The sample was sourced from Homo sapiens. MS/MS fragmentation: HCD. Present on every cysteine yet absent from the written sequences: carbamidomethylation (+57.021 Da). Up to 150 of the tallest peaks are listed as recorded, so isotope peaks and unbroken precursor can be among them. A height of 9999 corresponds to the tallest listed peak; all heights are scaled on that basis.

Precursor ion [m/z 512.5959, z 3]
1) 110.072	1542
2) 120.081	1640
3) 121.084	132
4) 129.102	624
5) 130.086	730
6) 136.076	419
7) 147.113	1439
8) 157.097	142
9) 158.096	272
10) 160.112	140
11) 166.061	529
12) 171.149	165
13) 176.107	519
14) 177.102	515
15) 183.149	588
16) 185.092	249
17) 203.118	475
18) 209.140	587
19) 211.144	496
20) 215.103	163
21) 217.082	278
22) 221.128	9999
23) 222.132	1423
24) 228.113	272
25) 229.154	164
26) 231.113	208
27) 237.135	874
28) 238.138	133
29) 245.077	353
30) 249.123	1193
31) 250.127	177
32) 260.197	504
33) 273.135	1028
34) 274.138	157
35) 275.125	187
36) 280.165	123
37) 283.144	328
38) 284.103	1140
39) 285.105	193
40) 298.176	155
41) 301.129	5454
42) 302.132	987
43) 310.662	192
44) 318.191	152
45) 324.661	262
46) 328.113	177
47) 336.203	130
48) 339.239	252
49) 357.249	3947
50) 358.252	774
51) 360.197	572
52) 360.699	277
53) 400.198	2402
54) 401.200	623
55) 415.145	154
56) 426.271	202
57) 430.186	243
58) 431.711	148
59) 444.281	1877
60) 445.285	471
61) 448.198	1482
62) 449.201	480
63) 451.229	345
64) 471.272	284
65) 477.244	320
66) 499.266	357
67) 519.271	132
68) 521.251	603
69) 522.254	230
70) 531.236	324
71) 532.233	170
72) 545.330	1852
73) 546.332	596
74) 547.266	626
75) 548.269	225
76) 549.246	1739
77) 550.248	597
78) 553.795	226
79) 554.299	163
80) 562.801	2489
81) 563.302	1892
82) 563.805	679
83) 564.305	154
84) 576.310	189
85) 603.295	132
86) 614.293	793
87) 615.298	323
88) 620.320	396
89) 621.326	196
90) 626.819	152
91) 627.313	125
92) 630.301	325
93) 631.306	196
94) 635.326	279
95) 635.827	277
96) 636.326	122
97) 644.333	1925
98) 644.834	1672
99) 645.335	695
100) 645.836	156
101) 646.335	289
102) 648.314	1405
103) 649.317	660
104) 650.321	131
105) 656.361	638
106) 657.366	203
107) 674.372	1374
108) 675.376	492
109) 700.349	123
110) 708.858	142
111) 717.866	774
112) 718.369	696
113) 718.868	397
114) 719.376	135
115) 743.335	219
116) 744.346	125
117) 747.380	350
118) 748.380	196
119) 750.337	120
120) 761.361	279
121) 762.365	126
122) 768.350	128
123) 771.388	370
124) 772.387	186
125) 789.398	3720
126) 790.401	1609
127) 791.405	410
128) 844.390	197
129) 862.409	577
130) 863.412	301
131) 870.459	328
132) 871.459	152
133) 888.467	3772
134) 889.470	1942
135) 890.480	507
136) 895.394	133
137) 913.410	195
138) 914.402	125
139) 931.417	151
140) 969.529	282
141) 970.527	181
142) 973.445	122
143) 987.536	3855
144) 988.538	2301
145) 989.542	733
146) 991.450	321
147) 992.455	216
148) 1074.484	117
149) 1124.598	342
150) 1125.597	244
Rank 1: TFYHVVDETSPLK (confident, 99%)
Elemental formula: C71H106N16O22 | Theoretical neutral mass: 1534.7668 Da | Intensity explained: 89% | Cleavages seen: 12 of 12 | Species: Homo sapiens | Neutral mass: 1534.766 Da | Order not fixed by the main ion series: none
Marked peaks:
147.113 y1
260.197 y2
357.249 y3
444.281 y4
545.330 y5
674.372 y6
789.398 y7
888.467 y8
987.536 y9
1124.598 y10
562.801 y10++
644.333 y11++
717.866 y12++
249.123 b2
549.246 b4
275.125 b4++
648.314 b5
324.661 b5++
747.380 b6
862.409 b7
431.711 b7++
991.450 b8
129.102 y1-H2O
130.086 y1-NH3
339.239 y3-H2O
426.271 y4-H2O
656.361 y6-H2O
771.388 y7-H2O
870.459 y8-H2O
969.529 y9-H2O
553.795 y10-H2O++
635.326 y11-H2O++
708.858 y12-H2O++
231.113 b2-H2O
531.236 b4-H2O
630.301 b5-H2O
973.445 b8-H2O
1074.484 b9-H2O
221.128 a2
521.251 a4
620.320 a5
157.097 int SP-CO
183.149 int PL-CO
185.092 int SP
209.140 int HV-CO
211.144 int PL
215.103 int VD
217.082 int DE-CO
237.135 int HV
245.077 int DE
273.135 int YH-CO
280.165 int SPL-H2O
298.176 int SPL
301.129 int YH
336.203 int HVV
400.198 int YHV
448.198 int FYH
451.229 int HVVD
499.266 int YHVV
547.266 int FYHV
110.072 imm(H)
120.081 imm(F)
136.076 imm(Y)
121.084 imm(F) isotope
222.132 a2 isotope
238.138 int HV isotope
250.127 b2 isotope
274.138 int YH-CO isotope
302.132 int YH isotope
358.252 y3 isotope
401.200 int YHV isotope
445.285 y4 isotope
449.201 int FYH isotope
522.254 a4 isotope
546.332 y5 isotope
548.269 int FYHV isotope
550.248 b4 isotope
554.299 y10-H2O++ isotope
563.302 y10++ isotope
563.805 y10++ 2nd isotope
564.305 y10++ 3rd isotope
621.326 a5 isotope
631.306 b5-H2O isotope
635.827 y11-H2O++ isotope
636.326 y11-H2O++ 2nd isotope
644.834 y11++ isotope
645.335 y11++ 2nd isotope
645.836 y11++ 3rd isotope
649.317 b5 isotope
650.321 b5 2nd isotope
657.366 y6-H2O isotope
675.376 y6 isotope
718.369 y12++ isotope
718.868 y12++ 2nd isotope
719.376 y12++ 3rd isotope
748.380 b6 isotope
772.387 y7-H2O isotope
790.401 y7 isotope
791.405 y7 2nd isotope
863.412 b7 isotope
871.459 y8-H2O isotope
889.470 y8 isotope
890.480 y8 2nd isotope
970.527 y9-H2O isotope
988.538 y9 isotope
989.542 y9 2nd isotope
992.455 b8 isotope
1125.597 y10 isotope